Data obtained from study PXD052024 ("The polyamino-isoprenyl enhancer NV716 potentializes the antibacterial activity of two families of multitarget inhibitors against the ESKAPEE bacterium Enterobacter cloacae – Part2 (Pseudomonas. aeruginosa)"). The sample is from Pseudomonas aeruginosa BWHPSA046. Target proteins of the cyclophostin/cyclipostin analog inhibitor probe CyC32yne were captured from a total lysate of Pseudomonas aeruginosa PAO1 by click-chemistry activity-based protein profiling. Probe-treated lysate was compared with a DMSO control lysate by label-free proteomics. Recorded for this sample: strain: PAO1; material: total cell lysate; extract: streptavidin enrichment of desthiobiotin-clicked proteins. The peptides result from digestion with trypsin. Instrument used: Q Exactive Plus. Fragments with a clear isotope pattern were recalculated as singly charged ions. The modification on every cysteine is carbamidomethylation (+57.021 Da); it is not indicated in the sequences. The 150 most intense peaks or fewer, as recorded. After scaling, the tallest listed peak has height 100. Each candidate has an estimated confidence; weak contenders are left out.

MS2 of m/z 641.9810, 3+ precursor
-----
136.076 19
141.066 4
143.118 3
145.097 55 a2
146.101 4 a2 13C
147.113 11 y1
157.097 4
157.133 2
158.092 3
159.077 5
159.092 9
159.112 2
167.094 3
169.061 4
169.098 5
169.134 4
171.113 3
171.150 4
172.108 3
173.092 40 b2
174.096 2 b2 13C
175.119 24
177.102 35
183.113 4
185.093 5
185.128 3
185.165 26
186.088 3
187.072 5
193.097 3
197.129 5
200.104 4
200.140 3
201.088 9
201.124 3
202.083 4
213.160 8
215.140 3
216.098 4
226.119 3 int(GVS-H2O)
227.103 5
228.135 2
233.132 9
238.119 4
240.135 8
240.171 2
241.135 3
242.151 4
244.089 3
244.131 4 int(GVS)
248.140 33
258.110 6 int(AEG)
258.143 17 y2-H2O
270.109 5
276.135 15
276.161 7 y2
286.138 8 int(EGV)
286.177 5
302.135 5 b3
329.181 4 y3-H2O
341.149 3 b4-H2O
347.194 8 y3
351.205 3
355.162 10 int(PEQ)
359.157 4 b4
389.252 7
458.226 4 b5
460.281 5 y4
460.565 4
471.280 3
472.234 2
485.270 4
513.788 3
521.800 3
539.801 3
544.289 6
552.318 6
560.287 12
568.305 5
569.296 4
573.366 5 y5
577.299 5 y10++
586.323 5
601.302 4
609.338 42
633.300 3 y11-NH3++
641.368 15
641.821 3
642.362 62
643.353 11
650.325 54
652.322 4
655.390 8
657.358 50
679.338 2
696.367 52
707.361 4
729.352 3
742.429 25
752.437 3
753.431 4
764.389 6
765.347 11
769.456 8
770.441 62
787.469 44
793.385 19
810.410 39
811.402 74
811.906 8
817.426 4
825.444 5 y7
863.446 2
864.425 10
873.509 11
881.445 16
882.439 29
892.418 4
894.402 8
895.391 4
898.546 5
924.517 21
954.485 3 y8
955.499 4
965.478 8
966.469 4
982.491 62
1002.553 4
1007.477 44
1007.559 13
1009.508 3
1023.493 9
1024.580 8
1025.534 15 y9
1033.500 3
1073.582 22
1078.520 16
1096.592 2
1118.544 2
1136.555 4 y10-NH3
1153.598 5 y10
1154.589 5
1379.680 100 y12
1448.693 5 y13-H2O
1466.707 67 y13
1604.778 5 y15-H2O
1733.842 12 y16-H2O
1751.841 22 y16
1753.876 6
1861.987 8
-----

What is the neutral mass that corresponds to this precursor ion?
Multiplying (m/z − 1.00728) by 3 gives a neutral mass of 1922.921 Da.

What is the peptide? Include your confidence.
TAEGVSPEQAEHDLLAEK - 0.99

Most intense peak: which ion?
m/z 1379.680 = y12; the last 12 residues (PEQAEHDLLAEK), charge 1+.

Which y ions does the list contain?
y1, y2, y3, y4, y5, y7, y8, y9, y10, y12, y13 and y16.

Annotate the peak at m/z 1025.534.
The m/z 1025.534 peak is y9, meaning the last 9 residues (AEHDLLAEK), charge 1+.

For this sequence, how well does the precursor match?
The m/z calculates to 641.9813, so the error is -0.5 ppm.